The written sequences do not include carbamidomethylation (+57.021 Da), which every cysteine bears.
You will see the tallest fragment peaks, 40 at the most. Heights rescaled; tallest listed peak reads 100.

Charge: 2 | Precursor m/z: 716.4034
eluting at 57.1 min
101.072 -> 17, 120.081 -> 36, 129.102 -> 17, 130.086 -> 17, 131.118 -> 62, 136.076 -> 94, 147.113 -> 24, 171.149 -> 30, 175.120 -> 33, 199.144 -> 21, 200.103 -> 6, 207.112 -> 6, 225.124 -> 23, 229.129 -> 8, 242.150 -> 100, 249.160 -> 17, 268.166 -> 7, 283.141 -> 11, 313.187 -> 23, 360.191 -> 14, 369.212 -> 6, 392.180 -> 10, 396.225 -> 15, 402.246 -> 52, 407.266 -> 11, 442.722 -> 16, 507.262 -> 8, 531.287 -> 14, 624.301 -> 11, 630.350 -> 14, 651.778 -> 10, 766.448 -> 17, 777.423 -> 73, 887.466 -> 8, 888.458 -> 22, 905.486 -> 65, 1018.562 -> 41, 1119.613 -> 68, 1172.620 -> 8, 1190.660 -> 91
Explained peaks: 175.12 y1 +R, 402.25 y4 +GVA, 531.29 y5 +E, 630.35 y6 +V, 777.42 y7 +F, 905.49 y8 +Q, 1018.56 y9 +L, 1119.61 y10 +T, 1190.66 y11 +A, 242.15 b2 +IQ, 313.19 b3 +A, 229.13 y2-NH3, 887.47 y8-H2O, 888.46 y8-NH3, 225.12 b2-NH3, 396.23 b4-H2O, 200.10 int QA, 101.07 immonium Q, 120.08 immonium F
Best match: IQATLQFVEGVAR (prob. 0.99)
Modifications: none
Molecular formula: C64H106N18O19
Calculated monoisotopic mass: 1430.7882 Da
Mass error: +2.9 ppm
Explained intensity: 63%
From protein: Methyl-accepting chemotaxis protein (HMPREF9195_02195, A0AA87NPN1)
Residues whose order the peaks leave open: I1-Q2, G10-A12

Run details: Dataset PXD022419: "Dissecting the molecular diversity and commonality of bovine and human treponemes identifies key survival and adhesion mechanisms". Experimental condition: material: cell pellet. The digestion used trypsin. Instrument used: Q Exactive.